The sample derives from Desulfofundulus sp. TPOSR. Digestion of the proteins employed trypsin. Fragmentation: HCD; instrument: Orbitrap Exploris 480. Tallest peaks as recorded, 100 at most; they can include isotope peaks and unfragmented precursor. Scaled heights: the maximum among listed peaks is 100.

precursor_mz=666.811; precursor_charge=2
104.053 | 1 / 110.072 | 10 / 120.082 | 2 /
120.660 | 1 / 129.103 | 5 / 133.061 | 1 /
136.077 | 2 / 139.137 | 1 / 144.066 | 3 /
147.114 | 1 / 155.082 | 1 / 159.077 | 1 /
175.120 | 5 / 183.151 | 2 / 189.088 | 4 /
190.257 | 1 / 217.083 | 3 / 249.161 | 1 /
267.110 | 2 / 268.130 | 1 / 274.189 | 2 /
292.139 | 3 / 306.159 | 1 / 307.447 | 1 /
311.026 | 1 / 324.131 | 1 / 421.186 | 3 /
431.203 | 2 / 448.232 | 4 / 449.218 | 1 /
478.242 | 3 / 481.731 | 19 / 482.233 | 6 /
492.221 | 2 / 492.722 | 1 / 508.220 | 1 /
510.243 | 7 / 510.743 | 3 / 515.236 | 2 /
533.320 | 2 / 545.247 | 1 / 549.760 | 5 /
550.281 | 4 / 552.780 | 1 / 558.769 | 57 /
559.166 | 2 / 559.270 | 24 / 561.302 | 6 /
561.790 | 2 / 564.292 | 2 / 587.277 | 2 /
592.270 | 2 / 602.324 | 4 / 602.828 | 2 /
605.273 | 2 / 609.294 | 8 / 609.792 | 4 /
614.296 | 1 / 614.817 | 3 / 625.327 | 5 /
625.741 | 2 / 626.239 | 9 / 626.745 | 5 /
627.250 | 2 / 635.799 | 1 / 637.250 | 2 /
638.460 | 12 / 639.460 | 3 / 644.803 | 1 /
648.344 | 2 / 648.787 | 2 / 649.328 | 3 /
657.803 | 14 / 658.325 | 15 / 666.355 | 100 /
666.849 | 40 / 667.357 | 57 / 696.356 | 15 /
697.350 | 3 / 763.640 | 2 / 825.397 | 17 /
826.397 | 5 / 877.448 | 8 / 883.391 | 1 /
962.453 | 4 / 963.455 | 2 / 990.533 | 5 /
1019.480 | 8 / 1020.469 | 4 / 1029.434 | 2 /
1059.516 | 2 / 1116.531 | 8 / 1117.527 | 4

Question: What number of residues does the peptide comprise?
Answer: 12 amino acid residues.

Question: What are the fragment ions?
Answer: y1 +R (175.120) | y2 +M (306.159) | y4 +TA (478.242) | y6 +AF (696.356) | y7 +E (825.397) | y8 +H (962.453) | y8 2+ (481.731) | y9 +G (1019.480) | y9 2+ (510.243) | y10 +P (1116.531) | y10 2+ (558.769) | y11 2+ +T (609.294) | b2 +DT (217.083) | b5 +PGH (508.220) | y10-H2O 2+ (549.760) | a2 (189.088) | p-H2O 2+ (657.803) | int. PG (155.082) | int. HE (267.110) | int. PGH (292.139) | int. GHE (324.131) | int. PGHE (421.186) | int. PGHEA (492.221) | imm M (104.053) | imm H (110.072) | imm F (120.082) | y8 2+ isotope (482.233) | y9 2+ isotope (510.743) | y10 2+ isotope (559.270) | y11 2+ isotope (609.792) | y7 isotope (826.397) | y8 isotope (963.455) | y10 isotope (1117.527)

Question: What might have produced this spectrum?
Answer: DTPGHEAFTAMR - firm, 99%

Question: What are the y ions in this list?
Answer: y1, y2, y4, y6, y7, y8, y9, y10 and y11.

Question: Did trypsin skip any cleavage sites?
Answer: None were missed.

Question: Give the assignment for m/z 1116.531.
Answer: The annotation at m/z 1116.531 is y10, which stands for the last 10 residues (PGHEAFTAMR), charge 1+.

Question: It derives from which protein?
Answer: Translation initiation factor IF-2 (infB, A0A6N7ISM2, Desulfofundulus thermobenzoicus), residues 409 to 420; the same sequence is also encoded elsewhere (other genes: 1).